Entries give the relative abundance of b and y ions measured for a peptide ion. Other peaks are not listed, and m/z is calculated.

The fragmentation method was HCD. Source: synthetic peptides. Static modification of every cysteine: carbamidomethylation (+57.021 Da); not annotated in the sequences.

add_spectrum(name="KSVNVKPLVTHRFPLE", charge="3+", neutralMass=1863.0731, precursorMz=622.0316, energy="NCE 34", peaks=[(148.060, 62, "y1"), (216.134, 19, "b2"), (261.145, 8, "y2"), (315.203, 15, "b3"), (358.197, 31, "y3"), (377.235, 15, "b7++"), (399.716, 27, "y6++"), (429.246, 8, "b4"), (433.777, 15, "b8++"), (450.240, 27, "y7++"), (483.311, 19, "b9++"), (499.775, 8, "y8++"), (505.266, 15, "y4"), (528.314, 42, "b5"), (556.317, 8, "y9++"), (602.364, 4, "b11++"), (604.843, 50, "y10++"), (656.409, 31, "b6"), (661.367, 38, "y5"), (668.890, 27, "y11++"), (680.415, 12, "b12++"), (718.425, 4, "y12++"), (753.949, 12, "b13++"), (775.446, 15, "y13++"), (798.426, 62, "y6"), (824.980, 15, "y14++"), (866.546, 4, "b8"), (868.496, 31, "y15++"), (899.473, 96, "y7"), (998.542, 38, "y8"), (1111.626, 12, "y9"), (1208.679, 100, "y10")])